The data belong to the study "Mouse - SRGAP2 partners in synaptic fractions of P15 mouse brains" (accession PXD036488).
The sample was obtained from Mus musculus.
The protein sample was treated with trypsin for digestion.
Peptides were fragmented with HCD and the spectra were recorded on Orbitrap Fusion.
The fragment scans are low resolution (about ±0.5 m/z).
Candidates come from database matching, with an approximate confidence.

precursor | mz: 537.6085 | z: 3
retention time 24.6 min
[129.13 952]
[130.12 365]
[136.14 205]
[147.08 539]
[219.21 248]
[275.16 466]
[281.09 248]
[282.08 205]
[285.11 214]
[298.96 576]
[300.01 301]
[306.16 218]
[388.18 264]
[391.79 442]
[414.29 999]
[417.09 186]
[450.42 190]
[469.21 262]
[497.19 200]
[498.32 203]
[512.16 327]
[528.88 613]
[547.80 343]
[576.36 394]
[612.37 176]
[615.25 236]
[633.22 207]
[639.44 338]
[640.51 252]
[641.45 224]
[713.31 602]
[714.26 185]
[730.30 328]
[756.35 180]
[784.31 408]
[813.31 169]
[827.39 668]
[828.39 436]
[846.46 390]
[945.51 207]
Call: RQPDSEAPDLNQLK
Conf.: 99%
Elemental formula: C67H111N21O25; Calculated mass: 1609.8060 Da; Explained intensity: 46%; Cleavages seen: 7 of 13; Protein: RIKEN cDNA 2900026A02 gene (2900026A02Rik, A0A1D5RLN6); Residues: 85-98; Organism: Mus musculus
Explained peaks: y7(2+) (414.29), a1 or y1-H2O (129.13), y7 (827.39), b6 (713.31), y1 (147.08), y7 M+1 (828.39), b7 (784.31), y6 (730.30), y3 (388.18), a4 (469.21), y5 or y11(2+) (615.25), b2 (285.11), b4 (497.19), b6 M+1 (714.26), b11(2+) (612.37)